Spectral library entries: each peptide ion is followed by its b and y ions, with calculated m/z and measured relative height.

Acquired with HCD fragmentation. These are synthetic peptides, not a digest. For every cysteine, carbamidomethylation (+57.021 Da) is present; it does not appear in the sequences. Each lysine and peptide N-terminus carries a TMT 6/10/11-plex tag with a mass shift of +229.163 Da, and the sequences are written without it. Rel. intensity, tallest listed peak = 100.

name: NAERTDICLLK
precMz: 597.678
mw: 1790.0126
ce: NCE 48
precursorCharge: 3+
data:
  376.276: 100  # y(1)
  458.738: 90  # b(6)^2+
  489.360: 57  # y(2)
  415.250: 50  # b(2)
  344.213: 47  # b(1)
  544.293: 47  # b(3)
  602.444: 19  # y(3)
  350.701: 18  # b(4)^2+
  595.295: 12  # b(8)^2+
  762.474: 11  # y(4)
  916.469: 11  # b(6)
  515.280: 6  # b(7)^2+
  401.224: 5  # b(5)^2+
  875.559: 4  # y(5)
  651.837: 2  # b(9)^2+
  801.442: 2  # b(5)
  1029.553: 2  # b(7)
  1189.583: 2  # b(8)
  624.371: 1  # y(8)^2+
  1091.633: 1  # y(7)

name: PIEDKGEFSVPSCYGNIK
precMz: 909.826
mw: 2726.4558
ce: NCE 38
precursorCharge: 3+
data:
  731.403: 100  # b(9)^2+
  376.276: 85  # y(1)
  1167.603: 58  # y(8)
  614.353: 42  # b(7)^2+
  660.424: 42  # y(4)
  684.377: 38  # b(4)
  687.887: 38  # b(8)^2+
  780.937: 34  # b(10)^2+
  489.360: 28  # y(2)
  823.488: 20  # y(5)
  603.403: 16  # y(3)
  440.307: 15  # b(2)
  569.350: 15  # b(3)
  1070.550: 14  # y(7)
  584.305: 12  # y(8)^2+
  983.518: 10  # y(6)
  521.321: 8  # b(5)^2+
  1022.551: 8  # y(14)^2+
  1461.799: 7  # b(9)
  549.832: 6  # b(6)^2+
  1120.059: 4  # b(16)^2+
  1227.698: 4  # b(7)
  1266.671: 4  # y(9)
  1353.703: 4  # y(10)
  1374.767: 4  # b(8)
  1560.867: 4  # b(10)
  872.980: 3  # b(12)^2+
  327.223: 2  # b(1)
  829.464: 2  # b(11)^2+
  1041.635: 2  # b(5)
  1144.585: 2  # y(16)^2+
  492.263: 1  # y(6)^2+
  952.995: 1  # b(13)^2+
  1063.037: 1  # b(15)^2+
  1080.064: 1  # y(15)^2+
  1176.601: 1  # b(17)^2+
  1500.772: 1  # y(11)

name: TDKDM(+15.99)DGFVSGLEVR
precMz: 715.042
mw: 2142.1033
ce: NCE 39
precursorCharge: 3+
data:
  274.187: 100  # y(2)
  459.768: 82  # b(4)^2+
  175.119: 67  # y(1)
  963.526: 55  # y(9)
  446.245: 35  # b(2)
  660.367: 22  # y(6)
  573.336: 12  # y(5)
  590.800: 12  # b(6)^2+
  692.845: 10  # b(8)^2+
  759.436: 10  # y(7)
  331.218: 9  # b(1)
  402.255: 8  # b(3)^2+
  619.310: 8  # b(7)^2+
  1078.553: 6  # y(10)
  814.406: 5  # b(11)^2+
  906.504: 5  # y(8)
  403.230: 4  # y(3)
  742.379: 4  # b(9)^2+
  516.314: 2  # y(4)
  533.286: 2  # b(5)^2+
  785.895: 2  # b(10)^2+
  849.440: 2  # y(13)^2+
  870.948: 2  # b(12)^2+
  935.469: 2  # b(13)^2+
  918.530: 1  # b(4)

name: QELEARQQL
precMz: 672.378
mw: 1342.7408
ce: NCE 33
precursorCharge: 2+
data:
  615.357: 100  # y(5)
  729.398: 84  # b(4)
  478.772: 45  # b(6)^2+
  606.830: 44  # b(8)^2+
  487.271: 40  # b(2)
  358.229: 38  # b(1)
  600.355: 27  # b(3)
  542.801: 21  # b(7)^2+
  857.484: 21  # y(7)
  986.527: 21  # y(8)
  800.435: 19  # b(5)
  744.400: 11  # y(6)
  260.160: 8  # y(2)
  388.219: 5  # y(3)
  956.536: 5  # b(6)
  544.320: 4  # y(4)

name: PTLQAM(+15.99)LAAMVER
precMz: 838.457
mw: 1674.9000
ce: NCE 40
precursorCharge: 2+
data:
  175.119: 100  # y(1)
  428.271: 56  # b(2)
  669.413: 49  # b(4)
  740.450: 38  # b(5)
  541.355: 37  # b(3)
  789.429: 25  # y(7)
  676.345: 21  # y(6)
  887.486: 16  # b(6)
  403.230: 13  # y(3)
  534.270: 12  # y(4)
  605.308: 12  # y(5)
  304.162: 7  # y(2)

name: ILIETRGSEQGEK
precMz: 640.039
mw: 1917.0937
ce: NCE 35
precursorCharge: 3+
data:
  610.825: 100  # y(9)^2+
  788.431: 57  # y(12)^2+
  376.276: 52  # y(1)
  698.465: 49  # b(4)
  343.254: 45  # b(1)
  562.340: 36  # y(3)
  456.338: 22  # b(2)
  569.422: 18  # b(3)
  690.398: 18  # y(4)
  963.494: 18  # y(7)
  731.889: 16  # y(11)^2+
  614.859: 15  # b(9)^2+
  771.920: 13  # b(12)^2+
  478.311: 12  # b(6)^2+
  819.441: 9  # y(5)
  505.318: 7  # y(2)
  675.347: 7  # y(10)^2+
  799.513: 7  # b(5)
  678.888: 6  # b(10)^2+

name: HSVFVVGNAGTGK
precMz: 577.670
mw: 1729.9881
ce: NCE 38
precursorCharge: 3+
data:
  700.398: 100  # b(4)
  591.366: 91  # y(4)
  433.297: 70  # y(2)
  350.703: 69  # b(4)^2+
  553.330: 65  # b(3)
  799.466: 56  # b(5)
  376.276: 39  # y(1)
  400.237: 36  # b(5)^2+
  534.345: 33  # y(3)
  662.403: 22  # y(5)
  454.261: 21  # b(2)
  277.168: 19  # b(3)^2+
  833.468: 19  # y(7)
  367.229: 14  # b(1)
  570.822: 13  # b(9)^2+
  898.535: 12  # b(6)
  478.282: 11  # b(7)^2+
  776.446: 11  # y(6)
  449.771: 9  # b(6)^2+
  955.556: 9  # b(7)
  932.536: 5  # y(8)
  267.676: 3  # y(3)^2+
  227.634: 2  # b(2)^2+

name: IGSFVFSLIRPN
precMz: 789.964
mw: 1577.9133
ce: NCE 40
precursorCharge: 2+
data:
  733.445: 100  # b(5)
  634.376: 85  # b(4)
  230.114: 68  # y(2)
  343.254: 63  # b(1)
  967.545: 51  # b(7)
  880.513: 41  # b(6)
  487.308: 39  # b(3)
  1236.674: 35  # y(11)
  675.411: 30  # b(10)^2+
  400.276: 27  # b(2)
  1080.629: 17  # b(8)
  846.483: 14  # y(7)
  945.552: 14  # y(8)
  699.415: 13  # y(6)
  386.215: 11  # y(3)
  1092.620: 9  # y(9)
  1193.713: 9  # b(9)
  1179.652: 8  # y(10)
  499.299: 7  # y(4)
  612.383: 7  # y(5)
  723.937: 4  # b(11)^2+
  133.061: 2  # y(1)

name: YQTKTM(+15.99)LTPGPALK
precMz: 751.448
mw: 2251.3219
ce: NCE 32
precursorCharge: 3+
data:
  811.524: 100  # y(6)
  721.410: 49  # b(8)^2+
  376.276: 27  # y(1)
  714.471: 23  # y(5)
  657.450: 22  # y(4)
  406.266: 21  # y(6)^2+
  670.886: 19  # b(7)^2+
  614.344: 18  # b(6)^2+
  489.360: 13  # y(2)
  540.826: 13  # b(5)^2+
  912.572: 12  # y(7)
  329.228: 9  # y(4)^2+
  393.234: 9  # b(1)
  798.447: 8  # b(10)^2+
  521.292: 6  # b(2)
  490.302: 5  # b(4)^2+
  1025.656: 5  # y(8)
  1441.812: 5  # b(8)
  560.397: 4  # y(3)
  357.739: 3  # y(5)^2+
  456.789: 3  # y(7)^2+
  622.340: 3  # b(3)
  930.555: 3  # y(13)^2+
  816.002: 2  # y(11)^2+
  1080.645: 2  # b(5)
  1340.765: 2  # b(7)
  939.034: 1  # b(13)^2+